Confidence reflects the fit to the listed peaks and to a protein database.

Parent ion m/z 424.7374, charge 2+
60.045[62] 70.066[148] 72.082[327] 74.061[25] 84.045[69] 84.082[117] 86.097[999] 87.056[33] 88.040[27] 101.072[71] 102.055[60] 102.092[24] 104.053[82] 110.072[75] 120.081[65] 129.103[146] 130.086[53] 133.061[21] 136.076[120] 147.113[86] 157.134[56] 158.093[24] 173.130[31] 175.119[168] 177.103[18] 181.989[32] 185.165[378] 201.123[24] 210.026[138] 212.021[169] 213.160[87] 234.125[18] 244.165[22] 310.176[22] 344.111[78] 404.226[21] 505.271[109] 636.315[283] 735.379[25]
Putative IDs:
1) LVMTQTR (very high)
Modifications: none
Chemical formula: C35H65N11O11S
Error: +2.0 ppm
Backbone bonds with an ion: 5 of 6
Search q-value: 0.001
Organism: Mus musculus
Precursor neutral mass: 847.460 Da
Order taken from the database: Q5-T6
Fragment matches: imm V at 72.082, imm T at 74.061, imm Q-NH3 at 84.045, imm L/I at 86.097, imm Q at 101.072, imm M at 104.053, y1-NH3 at 158.093, y1 at 175.119, a2 at 185.165, b2 at 213.160, y3 at 404.226, y4 at 505.271, y5 at 636.315, y6 at 735.379

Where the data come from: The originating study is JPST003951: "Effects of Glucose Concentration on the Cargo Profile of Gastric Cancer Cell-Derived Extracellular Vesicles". The origin of the sample is Mus musculus. Conditions of this sample: strain: GAN-KP gastric cancer cells; material: extracellular vesicles from conditioned medium. The digesting enzyme was trypsin. Source instrument: Q Exactive.